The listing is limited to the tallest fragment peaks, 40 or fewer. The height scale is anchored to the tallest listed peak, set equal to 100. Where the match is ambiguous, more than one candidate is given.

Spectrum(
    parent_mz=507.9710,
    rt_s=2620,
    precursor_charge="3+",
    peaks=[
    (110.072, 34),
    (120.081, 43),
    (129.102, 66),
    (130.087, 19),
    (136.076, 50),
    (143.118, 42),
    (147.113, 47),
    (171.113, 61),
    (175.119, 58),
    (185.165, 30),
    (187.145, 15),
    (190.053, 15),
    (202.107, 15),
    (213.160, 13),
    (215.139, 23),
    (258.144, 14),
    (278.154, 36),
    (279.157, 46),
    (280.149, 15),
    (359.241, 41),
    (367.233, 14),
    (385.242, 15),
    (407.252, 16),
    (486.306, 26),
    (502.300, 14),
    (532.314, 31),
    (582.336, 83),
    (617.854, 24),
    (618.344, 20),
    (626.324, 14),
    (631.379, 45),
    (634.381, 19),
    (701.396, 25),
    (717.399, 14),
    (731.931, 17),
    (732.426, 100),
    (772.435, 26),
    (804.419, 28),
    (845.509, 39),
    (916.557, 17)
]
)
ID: RRLPQVAGGLDALR
Certainty: high
Mods: none
Molecular formula: C65H116N24O18
Calculated mass: 1520.8899 Da
Mass error: +0.8 ppm
Matched intensity: 23%
Bond coverage: 5 of 13
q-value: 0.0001
Protein: Enoyl-Coenzyme A hydratase/3-hydroxyacyl Coenzyme A dehydrogenase (Esi_0063_0042, D7G579)
Taxon: Ectocarpus siliculosus
Matched peaks:
175.119 → y1
359.241 → y3
701.396 → y7
772.435 → y8
582.336 → b11^2
617.854 → b12^2
634.381 → b5-NH3
502.300 → parent-NH3^3
Likely also present: VAITVTAAAAK, charge 2, m/z 508.31; its peaks: y1 147.113, b2 171.113, y6 532.314, y7 631.379, y8 732.426, y9 845.509

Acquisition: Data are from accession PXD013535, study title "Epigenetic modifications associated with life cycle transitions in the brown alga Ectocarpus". Organism of origin: Ectocarpus siliculosus. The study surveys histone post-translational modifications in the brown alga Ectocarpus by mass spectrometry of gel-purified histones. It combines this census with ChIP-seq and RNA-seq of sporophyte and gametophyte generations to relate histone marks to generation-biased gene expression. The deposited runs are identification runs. Sample details: strain: Ec32; material: histones from isolated nuclei; extract: acid-extracted histones, SDS-PAGE gel band, protease digest. Proteolysis was carried out with trypsin. Setup: Q Exactive HF-X, HCD.